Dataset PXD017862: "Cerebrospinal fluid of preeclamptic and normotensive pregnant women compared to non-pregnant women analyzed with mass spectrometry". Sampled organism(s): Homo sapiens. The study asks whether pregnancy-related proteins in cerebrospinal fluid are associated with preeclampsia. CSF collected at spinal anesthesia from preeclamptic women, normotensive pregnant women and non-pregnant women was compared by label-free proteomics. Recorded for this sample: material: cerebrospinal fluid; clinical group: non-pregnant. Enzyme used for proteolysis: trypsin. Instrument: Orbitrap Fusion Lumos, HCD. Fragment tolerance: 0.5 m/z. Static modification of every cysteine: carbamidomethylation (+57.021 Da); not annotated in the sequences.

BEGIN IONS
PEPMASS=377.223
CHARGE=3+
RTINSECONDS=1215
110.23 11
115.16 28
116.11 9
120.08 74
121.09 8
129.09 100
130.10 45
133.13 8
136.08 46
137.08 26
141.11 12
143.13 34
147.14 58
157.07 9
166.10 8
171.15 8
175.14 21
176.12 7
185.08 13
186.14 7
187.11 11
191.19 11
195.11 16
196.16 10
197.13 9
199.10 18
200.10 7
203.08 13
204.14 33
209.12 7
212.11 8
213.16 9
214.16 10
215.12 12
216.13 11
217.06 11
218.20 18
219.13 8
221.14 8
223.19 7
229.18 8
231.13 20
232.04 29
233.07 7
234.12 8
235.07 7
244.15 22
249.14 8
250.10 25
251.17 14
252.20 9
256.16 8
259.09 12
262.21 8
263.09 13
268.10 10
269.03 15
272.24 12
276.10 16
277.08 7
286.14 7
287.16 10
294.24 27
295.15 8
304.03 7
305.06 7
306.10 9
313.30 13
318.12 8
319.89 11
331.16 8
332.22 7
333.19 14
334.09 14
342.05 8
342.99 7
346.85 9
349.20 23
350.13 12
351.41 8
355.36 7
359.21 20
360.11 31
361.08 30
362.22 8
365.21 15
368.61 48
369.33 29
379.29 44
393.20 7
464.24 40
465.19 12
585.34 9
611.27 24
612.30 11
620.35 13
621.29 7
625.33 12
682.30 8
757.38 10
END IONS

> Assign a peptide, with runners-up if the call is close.
MKIHGVVAFK
How sure: 99%

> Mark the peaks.
y1 147.14; y2 294.24; y3 365.21; y4 464.24; y6 620.35; y7 757.38; y7 2+ 379.29; y1-H2O 129.09; immonium H 110.23; immonium F 120.08; y4 isotope 465.19

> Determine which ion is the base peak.
Ion: y1-H2O. m/z: 129.09. Corresponds to the last residue (K), charge 1+ after loss of water.